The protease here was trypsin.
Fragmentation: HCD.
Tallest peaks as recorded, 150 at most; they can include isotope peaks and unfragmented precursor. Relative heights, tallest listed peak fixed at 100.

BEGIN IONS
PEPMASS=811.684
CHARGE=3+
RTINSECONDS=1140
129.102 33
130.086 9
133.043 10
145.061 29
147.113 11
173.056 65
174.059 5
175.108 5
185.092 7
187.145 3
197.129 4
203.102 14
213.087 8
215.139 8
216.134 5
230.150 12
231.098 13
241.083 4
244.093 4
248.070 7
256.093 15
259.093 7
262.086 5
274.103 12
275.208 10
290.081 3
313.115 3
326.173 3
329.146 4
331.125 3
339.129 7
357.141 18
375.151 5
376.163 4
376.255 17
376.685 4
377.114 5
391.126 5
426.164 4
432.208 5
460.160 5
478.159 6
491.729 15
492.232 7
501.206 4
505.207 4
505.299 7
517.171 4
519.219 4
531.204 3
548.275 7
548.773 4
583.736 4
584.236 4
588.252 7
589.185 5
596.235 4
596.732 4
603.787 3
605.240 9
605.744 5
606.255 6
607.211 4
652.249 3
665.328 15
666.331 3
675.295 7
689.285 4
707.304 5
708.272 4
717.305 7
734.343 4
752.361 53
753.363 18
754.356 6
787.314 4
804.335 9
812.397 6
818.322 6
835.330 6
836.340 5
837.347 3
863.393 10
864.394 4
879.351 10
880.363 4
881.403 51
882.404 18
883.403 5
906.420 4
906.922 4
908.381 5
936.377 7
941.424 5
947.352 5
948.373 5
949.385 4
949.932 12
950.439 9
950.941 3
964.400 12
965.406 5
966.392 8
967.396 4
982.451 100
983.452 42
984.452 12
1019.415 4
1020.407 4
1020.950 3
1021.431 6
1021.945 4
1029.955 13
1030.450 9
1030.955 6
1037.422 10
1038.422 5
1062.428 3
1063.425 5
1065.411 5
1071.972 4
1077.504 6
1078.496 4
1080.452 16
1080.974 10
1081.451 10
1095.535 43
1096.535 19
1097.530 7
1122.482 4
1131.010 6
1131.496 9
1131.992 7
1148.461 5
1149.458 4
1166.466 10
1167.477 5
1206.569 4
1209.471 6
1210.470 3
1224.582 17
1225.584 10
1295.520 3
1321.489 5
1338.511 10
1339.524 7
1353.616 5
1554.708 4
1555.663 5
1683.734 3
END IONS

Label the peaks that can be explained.
* 129.102 = y1-H2O
* 130.086 = y1-NH3
* 133.043 = imm(C(cam))
* 145.061 = a1
* 147.113 = y1
* 173.056 = b1
* 174.059 = b1 isotope
* 175.108 = TT-CO internal
* 185.092 = TT-H2O internal
* 187.145 = LT-CO internal
* 197.129 = LT-H2O internal
* 203.102 = TT internal
* 213.087 = TE-H2O internal
* 215.139 = LT internal
* 216.134 = SK internal
* 230.150 = TK internal
* 231.098 = TE internal
* 241.083 = EE-H2O internal
* 244.093 = NE internal
* 248.070 = C[+57.0215]S internal
* 256.093 = b2-H2O
* 259.093 = EE internal
* 262.086 = TC[+57.0215] internal
* 274.103 = b2
* 275.208 = y2
* 290.081 = C[+57.0215]E internal
* 313.115 = ESN-H2O internal
* 331.125 = ESN internal
* 357.141 = b3-H2O
* 375.151 = b3
* 376.163 = C[+57.0215]SK internal
* 376.255 = y3
* 376.685 = y6++
* 377.114 = ESC[+57.0215] internal
* 391.126 = C[+57.0215]ET internal
* 432.208 = SKES internal
* 478.159 = TESC[+57.0215] internal
* 491.729 = y8++
* 492.232 = y8++ isotope
* 505.207 = C[+57.0215]SKE internal
* 505.299 = y4
* 517.171 = b4-H2O
* 548.275 = y9++
* 548.773 = y9++ isotope
* 596.235 = b10-H2O++
* 596.732 = b10-H2O++ isotope
* 603.787 = y10-H2O++
* 605.240 = b10++
* 605.744 = b10++ isotope
* 665.328 = y5
* 666.331 = y5 isotope
* 752.361 = y6
* 753.363 = y6 isotope
* 863.393 = y7-H2O
* 864.394 = y7-H2O isotope
* 879.351 = b7
* 881.403 = y7
* 882.404 = y7 isotope
* 883.403 = y7 2nd isotope
* 906.420 = y15++
* 906.922 = y15++ isotope
* 941.424 = y16-NH3++
* 948.373 = b8-H2O
* 949.385 = b8-H2O isotope
* 949.932 = y16++
* 950.439 = y16++ isotope
* 950.941 = y16++ 2nd isotope
* 966.392 = b8
* 967.396 = b8 isotope
* 982.451 = y8
* 983.452 = y8 isotope
* 984.452 = y8 2nd isotope
* 1020.950 = y17-H2O++
* 1021.431 = y17-NH3++
* 1029.955 = y17++
* 1030.450 = y17++ isotope
* 1030.955 = y17++ 2nd isotope
* 1071.972 = y18-NH3++
* 1095.535 = y9
* 1096.535 = y9 isotope
* 1097.530 = y9 2nd isotope
* 1122.482 = y19-NH3++
* 1206.569 = y10-H2O
* 1209.471 = b10
* 1210.470 = b10 isotope
* 1224.582 = y10
* 1225.584 = y10 isotope
* 1321.489 = b11-NH3
* 1338.511 = b11
* 1339.524 = b11 isotope
* 1353.616 = y11
* 1554.708 = y13
* 1683.734 = y14

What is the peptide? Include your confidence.
  [+43.0058]-ETTC[+57.0215]SKESNEELTESC[+57.0215]ETKK 0.90

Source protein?
Kininogen-1 (KNG1, P01042), residues 325 to 344.

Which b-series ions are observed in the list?
b1, b2, b3, b7, b8, b10 and b11.

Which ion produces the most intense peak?
The signal at m/z 982.451 is annotated y8: the last 8 residues (TESCETKK), charge 1+.

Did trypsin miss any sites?
The number of missed sites is 2: after K6 and K19.